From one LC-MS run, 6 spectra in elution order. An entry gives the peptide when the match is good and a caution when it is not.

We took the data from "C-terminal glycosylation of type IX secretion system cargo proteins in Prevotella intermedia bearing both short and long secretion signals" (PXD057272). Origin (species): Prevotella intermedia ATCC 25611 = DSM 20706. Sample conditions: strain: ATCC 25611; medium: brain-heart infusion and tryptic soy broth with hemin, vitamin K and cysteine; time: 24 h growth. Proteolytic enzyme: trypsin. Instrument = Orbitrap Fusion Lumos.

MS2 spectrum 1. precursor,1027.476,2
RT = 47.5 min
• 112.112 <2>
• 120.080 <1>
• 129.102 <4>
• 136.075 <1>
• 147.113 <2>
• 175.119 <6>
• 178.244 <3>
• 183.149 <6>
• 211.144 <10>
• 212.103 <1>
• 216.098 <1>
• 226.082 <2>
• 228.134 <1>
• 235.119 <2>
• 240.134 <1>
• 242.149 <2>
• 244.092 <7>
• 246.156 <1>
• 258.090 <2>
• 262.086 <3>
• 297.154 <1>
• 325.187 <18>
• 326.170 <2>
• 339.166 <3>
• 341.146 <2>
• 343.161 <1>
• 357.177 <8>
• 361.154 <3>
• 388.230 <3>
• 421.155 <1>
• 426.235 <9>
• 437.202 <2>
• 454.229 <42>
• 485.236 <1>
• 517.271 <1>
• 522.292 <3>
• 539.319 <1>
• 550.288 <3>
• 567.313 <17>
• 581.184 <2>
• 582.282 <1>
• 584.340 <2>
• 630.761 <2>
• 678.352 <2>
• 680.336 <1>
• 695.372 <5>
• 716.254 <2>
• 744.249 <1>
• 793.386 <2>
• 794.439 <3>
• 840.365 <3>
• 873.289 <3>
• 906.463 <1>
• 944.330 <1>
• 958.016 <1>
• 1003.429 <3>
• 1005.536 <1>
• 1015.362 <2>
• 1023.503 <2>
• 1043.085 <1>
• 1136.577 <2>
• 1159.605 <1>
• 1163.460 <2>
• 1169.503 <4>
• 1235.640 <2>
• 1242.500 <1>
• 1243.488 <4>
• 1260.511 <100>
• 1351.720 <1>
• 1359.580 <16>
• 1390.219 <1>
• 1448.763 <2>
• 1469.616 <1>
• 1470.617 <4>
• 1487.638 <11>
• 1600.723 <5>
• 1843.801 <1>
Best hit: [Delta:H(2)C(2)]-IANELQVPC[Carbamidomethyl]YC[Carbamidomethyl]YEAAAR
Estimated probability: 0.90
Peak assignments: a1 at 112.112, immonium Y at 136.075, y1 at 175.119, a2 at 183.149, b2 at 211.144, internal NE-CO at 216.098, internal NE-H2O at 226.082, internal QV at 228.134, internal LQ at 242.149, internal NE at 244.092, y2 at 246.156, internal PC[Carbamidomethyl] at 258.090, b3 at 325.187, internal NEL-H2O at 339.166, internal EAAA at 343.161, internal NEL at 357.177, y4 at 388.230, internal PC[Carbamidomethyl]Y at 421.155, a4 at 426.235, b4-NH3 at 437.202, b4 at 454.229, internal NELQ at 485.236, y5 at 517.271, a5 at 539.319, b5-NH3 at 550.288, b5 at 567.313, internal PC[Carbamidomethyl]YC[Carbamidomethyl] at 581.184, y10++ at 630.761, b6-NH3 at 678.352, y6 at 680.336, b6 at 695.372, internal PC[Carbamidomethyl]YC[Carbamidomethyl]Y at 744.249, b7 at 794.439, y7 at 840.365, internal PC[Carbamidomethyl]YC[Carbamidomethyl]YE at 873.289, y8 at 1003.429, y9 at 1163.460, y10-H2O at 1242.500, y10-NH3 at 1243.488, y10 at 1260.511, y11 at 1359.580, y12-H2O at 1469.616, y12-NH3 at 1470.617, y12 at 1487.638, y13 at 1600.723, y15 at 1843.801

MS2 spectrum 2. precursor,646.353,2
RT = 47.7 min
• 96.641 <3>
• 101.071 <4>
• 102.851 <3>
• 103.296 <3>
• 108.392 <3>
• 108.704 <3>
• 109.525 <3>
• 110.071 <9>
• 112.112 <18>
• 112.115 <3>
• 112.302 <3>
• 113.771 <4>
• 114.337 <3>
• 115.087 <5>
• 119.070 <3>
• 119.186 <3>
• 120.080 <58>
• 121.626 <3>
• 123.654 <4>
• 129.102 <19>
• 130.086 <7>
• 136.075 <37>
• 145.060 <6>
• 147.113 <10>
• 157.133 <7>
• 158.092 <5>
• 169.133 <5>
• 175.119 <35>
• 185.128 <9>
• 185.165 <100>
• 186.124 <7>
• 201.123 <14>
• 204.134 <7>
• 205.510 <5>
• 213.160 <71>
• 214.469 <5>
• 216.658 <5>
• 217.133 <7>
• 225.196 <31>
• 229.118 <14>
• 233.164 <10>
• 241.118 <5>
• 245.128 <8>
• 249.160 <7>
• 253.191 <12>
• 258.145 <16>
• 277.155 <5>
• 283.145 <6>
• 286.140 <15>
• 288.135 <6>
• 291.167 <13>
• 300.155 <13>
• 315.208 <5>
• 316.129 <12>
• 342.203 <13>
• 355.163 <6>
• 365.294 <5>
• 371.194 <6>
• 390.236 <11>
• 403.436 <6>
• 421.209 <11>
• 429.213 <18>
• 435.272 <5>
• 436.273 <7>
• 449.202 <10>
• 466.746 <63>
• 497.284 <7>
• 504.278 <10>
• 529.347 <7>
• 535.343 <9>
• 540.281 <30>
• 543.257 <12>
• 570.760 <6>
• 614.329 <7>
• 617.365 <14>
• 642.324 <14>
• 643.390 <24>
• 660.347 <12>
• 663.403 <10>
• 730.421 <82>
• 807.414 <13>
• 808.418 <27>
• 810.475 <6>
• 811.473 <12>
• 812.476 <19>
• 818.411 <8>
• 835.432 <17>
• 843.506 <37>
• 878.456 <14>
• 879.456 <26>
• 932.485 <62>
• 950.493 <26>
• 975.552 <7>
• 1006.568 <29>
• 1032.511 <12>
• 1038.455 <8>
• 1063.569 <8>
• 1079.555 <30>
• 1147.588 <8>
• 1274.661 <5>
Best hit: VIFPW[Dioxidation]LNVSGK
Estimated probability: 0.90
Peak assignments: immonium F at 120.080, y1-H2O at 129.102, y1-NH3 at 130.086, y1 at 147.113, a2 at 185.165, y2-H2O at 186.124, y2 at 204.134, b2 at 213.160, y3 at 291.167, y4 at 390.236, internal PW[Dioxidation]L at 429.213, y8++ at 466.746, y5 at 504.278, y9++ at 540.281, internal PW[Dioxidation]LN at 543.257, y6 at 617.365, internal PW[Dioxidation]LNV at 642.324, y7-NH3 at 818.411, y7 at 835.432, y8 at 932.485, y9 at 1079.555

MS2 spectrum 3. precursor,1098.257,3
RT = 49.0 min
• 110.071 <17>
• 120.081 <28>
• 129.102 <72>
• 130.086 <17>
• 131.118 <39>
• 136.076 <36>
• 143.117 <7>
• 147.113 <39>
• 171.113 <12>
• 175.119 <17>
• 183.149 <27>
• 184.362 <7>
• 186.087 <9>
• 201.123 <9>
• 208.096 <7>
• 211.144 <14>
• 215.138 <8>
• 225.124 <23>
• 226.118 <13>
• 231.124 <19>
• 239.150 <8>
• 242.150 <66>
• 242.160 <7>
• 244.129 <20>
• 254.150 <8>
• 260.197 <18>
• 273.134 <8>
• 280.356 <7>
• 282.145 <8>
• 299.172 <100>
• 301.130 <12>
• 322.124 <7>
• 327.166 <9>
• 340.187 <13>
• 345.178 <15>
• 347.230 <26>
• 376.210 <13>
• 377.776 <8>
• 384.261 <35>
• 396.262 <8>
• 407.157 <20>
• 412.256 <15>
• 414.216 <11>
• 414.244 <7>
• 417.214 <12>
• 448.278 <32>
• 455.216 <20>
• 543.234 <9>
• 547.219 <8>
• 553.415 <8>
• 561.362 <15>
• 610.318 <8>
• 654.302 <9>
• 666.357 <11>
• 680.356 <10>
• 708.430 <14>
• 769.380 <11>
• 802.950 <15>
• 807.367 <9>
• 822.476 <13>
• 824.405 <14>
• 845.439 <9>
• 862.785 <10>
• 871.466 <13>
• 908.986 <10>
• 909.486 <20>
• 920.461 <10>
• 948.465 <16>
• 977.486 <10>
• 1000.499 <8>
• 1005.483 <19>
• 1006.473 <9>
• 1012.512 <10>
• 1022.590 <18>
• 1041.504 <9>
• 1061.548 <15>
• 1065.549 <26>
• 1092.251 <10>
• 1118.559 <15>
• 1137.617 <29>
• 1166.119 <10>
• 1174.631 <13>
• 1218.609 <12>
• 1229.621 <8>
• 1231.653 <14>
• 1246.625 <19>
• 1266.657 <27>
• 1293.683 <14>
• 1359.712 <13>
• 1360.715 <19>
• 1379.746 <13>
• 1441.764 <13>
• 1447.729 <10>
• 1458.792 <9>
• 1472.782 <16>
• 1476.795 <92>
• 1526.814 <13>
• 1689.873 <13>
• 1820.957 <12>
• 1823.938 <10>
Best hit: IQGIYN[Deamidated]QKHYIITDKPLEDSLNFLTSIK
Estimated probability: 0.70
Other possibilities: IQGIYNQ[Deamidated]KHYIITDKPLEDSLNFLTSIK 0.20
Peak assignments for the first candidate: immonium H at 110.071, immonium F at 120.081, y1-H2O at 129.102, y1-NH3 at 130.086, immonium Y at 136.076, internal GI-CO at 143.117, y1 at 147.113, internal GI at 171.113, internal PL-CO at 183.149, internal QG at 186.087, internal SL at 201.123, internal PL at 211.144, internal IT at 215.138, b2-NH3 at 225.124, b2 at 242.150, internal DK at 244.129, y2 at 260.197, internal HY-CO at 273.134, b3-NH3 at 282.145, b3 at 299.172, internal HY at 301.130, internal TDK-H2O at 327.166, internal PLE at 340.187, internal TDK at 345.178, y3 at 347.230, a4 at 384.261, internal YN[Deamidated]Q at 407.157, b4 at 412.256, internal HYI at 414.216, y4 at 448.278, internal PLED at 455.216, y5 at 561.362, b11++ at 680.356, y6 at 708.430, y14++ at 802.950, y7 at 822.476, b15++ at 908.986, b15++ isotope at 909.486, y9 at 1022.590, b9-H2O at 1065.549, parent-H2O+++ at 1092.251, y10 at 1137.617, b10 at 1246.625, y11 at 1266.657, b11 at 1359.712, b11 isotope at 1360.715, y12 at 1379.746, y13-H2O at 1458.792, b12 at 1472.782, y13 at 1476.795, y16 at 1820.957

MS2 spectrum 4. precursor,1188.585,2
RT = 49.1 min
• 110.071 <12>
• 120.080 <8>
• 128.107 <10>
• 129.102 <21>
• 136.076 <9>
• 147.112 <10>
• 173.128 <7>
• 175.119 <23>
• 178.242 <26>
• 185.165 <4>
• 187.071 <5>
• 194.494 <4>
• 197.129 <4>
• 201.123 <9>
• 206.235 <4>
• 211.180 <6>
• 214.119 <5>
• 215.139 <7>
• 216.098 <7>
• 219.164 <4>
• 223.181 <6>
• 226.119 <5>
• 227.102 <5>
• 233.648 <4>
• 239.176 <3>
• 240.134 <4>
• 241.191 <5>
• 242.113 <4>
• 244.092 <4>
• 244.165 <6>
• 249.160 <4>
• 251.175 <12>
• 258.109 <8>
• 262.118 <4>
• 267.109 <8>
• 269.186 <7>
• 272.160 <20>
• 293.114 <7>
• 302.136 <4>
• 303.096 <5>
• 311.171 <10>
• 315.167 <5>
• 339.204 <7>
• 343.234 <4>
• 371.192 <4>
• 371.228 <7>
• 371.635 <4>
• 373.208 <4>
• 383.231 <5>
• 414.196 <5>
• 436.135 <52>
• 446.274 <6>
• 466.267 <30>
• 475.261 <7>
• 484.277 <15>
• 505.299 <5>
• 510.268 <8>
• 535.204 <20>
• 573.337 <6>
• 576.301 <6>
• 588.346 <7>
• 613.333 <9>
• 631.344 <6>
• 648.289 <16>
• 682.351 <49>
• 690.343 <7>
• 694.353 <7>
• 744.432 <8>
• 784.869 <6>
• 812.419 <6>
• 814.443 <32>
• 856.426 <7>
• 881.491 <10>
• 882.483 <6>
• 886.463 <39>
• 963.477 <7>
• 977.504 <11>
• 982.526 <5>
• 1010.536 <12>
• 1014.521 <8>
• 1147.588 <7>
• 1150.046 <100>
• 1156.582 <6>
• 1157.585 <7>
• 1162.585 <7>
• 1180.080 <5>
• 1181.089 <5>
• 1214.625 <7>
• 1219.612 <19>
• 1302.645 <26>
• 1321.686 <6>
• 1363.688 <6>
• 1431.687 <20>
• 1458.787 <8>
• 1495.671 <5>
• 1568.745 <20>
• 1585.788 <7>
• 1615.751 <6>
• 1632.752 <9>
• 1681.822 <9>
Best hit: [Acetyl]-LLNTFIHEM[Oxidation]GNAYPELTAQR
Estimated probability: 0.85
Peak assignments: immonium H at 110.071, immonium F at 120.080, a1 at 128.107, immonium Y at 136.076, y1 at 175.119, a2 at 241.191, b2-H2O at 251.175, b2 at 269.186, b3 at 383.231, b4-H2O at 466.267, y4 at 475.261, b4 at 484.277, y5 at 588.346, b5-H2O at 613.333, b5 at 631.344, b6 at 744.432, y7 at 814.443, b7 at 881.491, y8 at 977.504, b8 at 1010.536, parent-CH4SO++ at 1156.582, b9 at 1157.585, y10 at 1162.585, parent-NH3++ at 1180.080, y11 at 1219.612, y12-CH4SO at 1302.645, y13-CH4SO at 1431.687, y13 at 1495.671, y14-CH4SO at 1568.745, y14 at 1632.752, y15-CH4SO at 1681.822

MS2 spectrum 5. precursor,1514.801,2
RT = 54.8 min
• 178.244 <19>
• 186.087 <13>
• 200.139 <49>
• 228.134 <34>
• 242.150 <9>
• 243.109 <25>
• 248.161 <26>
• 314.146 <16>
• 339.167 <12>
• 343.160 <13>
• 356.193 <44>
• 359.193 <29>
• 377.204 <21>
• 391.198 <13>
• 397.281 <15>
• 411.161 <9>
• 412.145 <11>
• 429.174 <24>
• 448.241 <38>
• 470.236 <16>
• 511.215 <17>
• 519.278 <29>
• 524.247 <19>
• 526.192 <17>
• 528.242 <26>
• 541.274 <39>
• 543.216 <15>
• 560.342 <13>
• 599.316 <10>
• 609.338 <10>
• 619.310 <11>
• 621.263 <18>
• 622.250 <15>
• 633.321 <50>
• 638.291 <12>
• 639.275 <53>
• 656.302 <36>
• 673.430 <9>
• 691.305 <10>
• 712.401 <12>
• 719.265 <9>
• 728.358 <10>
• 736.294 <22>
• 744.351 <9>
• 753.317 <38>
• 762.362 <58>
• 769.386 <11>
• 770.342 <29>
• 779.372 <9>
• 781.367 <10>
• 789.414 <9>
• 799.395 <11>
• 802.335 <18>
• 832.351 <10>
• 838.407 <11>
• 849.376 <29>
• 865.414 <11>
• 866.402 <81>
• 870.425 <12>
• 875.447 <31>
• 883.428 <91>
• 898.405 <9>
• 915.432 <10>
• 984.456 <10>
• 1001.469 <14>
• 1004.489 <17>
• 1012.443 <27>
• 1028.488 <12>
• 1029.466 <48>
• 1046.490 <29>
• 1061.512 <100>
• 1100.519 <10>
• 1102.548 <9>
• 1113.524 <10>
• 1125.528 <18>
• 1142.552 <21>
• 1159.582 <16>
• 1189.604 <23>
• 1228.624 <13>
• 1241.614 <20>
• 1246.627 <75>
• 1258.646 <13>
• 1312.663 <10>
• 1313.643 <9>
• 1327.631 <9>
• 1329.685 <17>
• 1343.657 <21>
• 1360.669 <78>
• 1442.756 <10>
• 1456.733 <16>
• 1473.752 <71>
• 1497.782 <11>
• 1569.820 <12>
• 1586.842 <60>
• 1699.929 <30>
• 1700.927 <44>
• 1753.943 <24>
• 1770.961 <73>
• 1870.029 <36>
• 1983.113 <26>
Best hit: NIQNADNLYLVALLINSKGEIENAAEAK
Estimated probability: 0.75
Peak assignments: internal NA at 186.087, a2 at 200.139, b2 at 228.134, internal IQ at 242.150, internal QN at 243.109, internal QNA at 314.146, b3-NH3 at 339.167, internal DNL at 343.160, b3 at 356.193, internal NLY at 391.198, internal LVAL at 397.281, internal QNAD at 429.174, b4 at 470.236, b5-NH3 at 524.247, b5 at 541.274, b6-H2O at 638.291, b6-NH3 at 639.275, b6 at 656.302, b7-NH3 at 753.317, b7 at 770.342, b8-H2O at 865.414, b8-NH3 at 866.402, b8 at 883.428, b9-H2O at 1028.488, b9-NH3 at 1029.466, b9 at 1046.490, b10-NH3 at 1142.552, b10 at 1159.582, y12-H2O at 1228.624, b11-NH3 at 1241.614, y12 at 1246.627, b11 at 1258.646, b12-NH3 at 1312.663, b12 at 1329.685, y13-NH3 at 1343.657, y13 at 1360.669, b13 at 1442.756, y14-NH3 at 1456.733, y14 at 1473.752, y15-NH3 at 1569.820, y15 at 1586.842, y16 at 1699.929, y16 isotope at 1700.927, y17-NH3 at 1753.943, y17 at 1770.961, b17 at 1870.029, y19 at 1983.113

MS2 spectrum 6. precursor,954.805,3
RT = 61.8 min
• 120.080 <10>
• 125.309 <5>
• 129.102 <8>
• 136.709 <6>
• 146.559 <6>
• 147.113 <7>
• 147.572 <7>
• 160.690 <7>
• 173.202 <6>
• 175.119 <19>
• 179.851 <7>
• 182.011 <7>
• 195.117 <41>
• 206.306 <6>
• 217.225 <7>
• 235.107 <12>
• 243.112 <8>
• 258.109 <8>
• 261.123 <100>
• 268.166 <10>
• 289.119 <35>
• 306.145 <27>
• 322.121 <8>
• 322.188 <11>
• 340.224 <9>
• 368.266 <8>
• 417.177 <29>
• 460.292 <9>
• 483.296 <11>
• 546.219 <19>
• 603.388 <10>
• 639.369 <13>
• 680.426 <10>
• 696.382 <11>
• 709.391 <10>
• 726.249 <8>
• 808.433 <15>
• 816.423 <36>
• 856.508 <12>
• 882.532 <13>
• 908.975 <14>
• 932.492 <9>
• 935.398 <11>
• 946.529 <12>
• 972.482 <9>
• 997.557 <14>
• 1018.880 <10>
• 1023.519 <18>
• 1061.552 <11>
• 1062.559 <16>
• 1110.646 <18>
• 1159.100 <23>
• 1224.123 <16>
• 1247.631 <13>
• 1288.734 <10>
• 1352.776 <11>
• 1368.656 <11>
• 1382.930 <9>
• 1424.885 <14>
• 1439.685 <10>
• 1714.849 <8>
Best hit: [Delta:H(2)C(2)]-DFQEGTLTEAEAQELIDHIVM[Oxidation]KFR
Estimated probability: 0.40
Peak assignments: immonium F at 120.080, y1 at 175.119, a2 at 261.123, b2 at 289.119, y2 at 322.188, b3 at 417.177, b4 at 546.219, y5 at 696.382, y13++ at 808.433, y7-CH4SO at 882.532, y7 at 946.529, y8-CH4SO at 997.557, y17++ at 1023.519, y8 at 1061.552, y9-CH4SO at 1110.646, y20++ at 1159.100, y11-CH4SO at 1352.776